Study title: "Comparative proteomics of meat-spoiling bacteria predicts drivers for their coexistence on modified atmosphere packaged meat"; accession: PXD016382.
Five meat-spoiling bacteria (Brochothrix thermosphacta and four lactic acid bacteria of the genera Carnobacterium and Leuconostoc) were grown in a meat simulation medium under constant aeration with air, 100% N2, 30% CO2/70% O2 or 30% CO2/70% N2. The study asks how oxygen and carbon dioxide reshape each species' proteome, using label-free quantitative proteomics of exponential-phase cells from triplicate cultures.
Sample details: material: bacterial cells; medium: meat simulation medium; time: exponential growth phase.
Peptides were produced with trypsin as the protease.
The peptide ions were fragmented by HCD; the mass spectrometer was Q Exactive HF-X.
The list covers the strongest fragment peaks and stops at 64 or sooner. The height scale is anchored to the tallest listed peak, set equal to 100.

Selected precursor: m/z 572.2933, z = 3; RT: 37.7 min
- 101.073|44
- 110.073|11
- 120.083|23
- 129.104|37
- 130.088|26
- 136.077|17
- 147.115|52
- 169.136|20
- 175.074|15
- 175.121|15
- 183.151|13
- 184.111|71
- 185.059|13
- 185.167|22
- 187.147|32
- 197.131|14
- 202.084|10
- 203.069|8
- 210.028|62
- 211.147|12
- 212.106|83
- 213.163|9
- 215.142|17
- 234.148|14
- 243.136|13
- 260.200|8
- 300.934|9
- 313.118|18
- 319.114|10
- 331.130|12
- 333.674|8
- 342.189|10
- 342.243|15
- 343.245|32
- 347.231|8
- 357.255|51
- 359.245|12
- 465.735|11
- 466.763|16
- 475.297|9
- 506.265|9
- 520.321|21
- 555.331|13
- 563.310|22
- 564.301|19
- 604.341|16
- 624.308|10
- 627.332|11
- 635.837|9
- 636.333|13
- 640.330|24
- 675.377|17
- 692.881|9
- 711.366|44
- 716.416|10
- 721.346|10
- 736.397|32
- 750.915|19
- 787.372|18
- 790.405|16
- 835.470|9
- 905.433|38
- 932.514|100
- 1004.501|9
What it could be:
* FVHGQAAVDDAEQLSK [very high]
Mods: none; Molecular formula: C74H115N21O26; Monoisotopic mass: 1713.8322 Da; Intensity explained: 28%; Bonds covered: 10 of 15; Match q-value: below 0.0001; Stretches of unproven order: F1-A6
Annotated peaks: 101.07: immonium Q, 110.07: immonium H, 120.08: immonium F, 129.10: y1-H2O, 130.09: y1-NH3, 147.12: y1, 234.15: y2, 347.23: y3, 475.30: y4, 604.34: y5, 640.33: b6, 675.38: y6, 711.37: b7, 790.41: y7, 905.43: y8, 1004.50: y9